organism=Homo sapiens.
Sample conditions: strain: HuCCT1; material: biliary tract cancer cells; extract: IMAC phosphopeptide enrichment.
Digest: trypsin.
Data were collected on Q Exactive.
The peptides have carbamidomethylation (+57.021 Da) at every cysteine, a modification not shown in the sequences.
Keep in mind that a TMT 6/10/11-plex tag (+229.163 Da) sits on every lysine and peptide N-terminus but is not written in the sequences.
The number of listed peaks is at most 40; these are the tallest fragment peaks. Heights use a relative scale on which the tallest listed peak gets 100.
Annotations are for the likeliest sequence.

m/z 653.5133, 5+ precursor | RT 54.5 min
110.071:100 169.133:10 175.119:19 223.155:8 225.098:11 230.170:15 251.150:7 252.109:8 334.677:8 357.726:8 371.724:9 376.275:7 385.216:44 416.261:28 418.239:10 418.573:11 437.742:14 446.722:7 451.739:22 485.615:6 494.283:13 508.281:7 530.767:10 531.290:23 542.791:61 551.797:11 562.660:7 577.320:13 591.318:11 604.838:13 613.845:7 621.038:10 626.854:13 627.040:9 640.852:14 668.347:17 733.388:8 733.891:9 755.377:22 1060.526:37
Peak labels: 175.119 = y1 +R, 416.261 = y3 +LQ, 531.290 = y4 +D, 668.347 = y5 +H, 334.677 = y5^2+, 755.377 = y6 +S, 446.722 = y7^2+ +H, 1060.526 = y9 +PA, 530.767 = y9^2+, 371.724 = b4^2+, 451.739 = b5^2+ +C, 508.281 = b6^2+ +I, 542.791 = b7-98^2+, 591.318 = b8-98^2+, 640.852 = b9-98^2+, 733.388 = b11-98^2+, 223.155 = internal-HL-28, 225.098 = internal-HS, 251.150 = internal-HL, 252.109 = internal-NH, 110.071 = imm(H), 230.170 = tag ion, 733.891 = b11-98^2+ iso1
Sequences that fit:
#1 RLNECIS(ph)PVANEM(ox)NHLPAHSHDLQR - 99%
Formula: C130[13C]4H217N43[15N]O45PS2; Explained intensity: 69%; Bond coverage: 10 of 24; Source protein: Nuclear autoantigen Sp-100 (SP100, P23497); Protein positions: 12-36; Observed mass: 3262.530 Da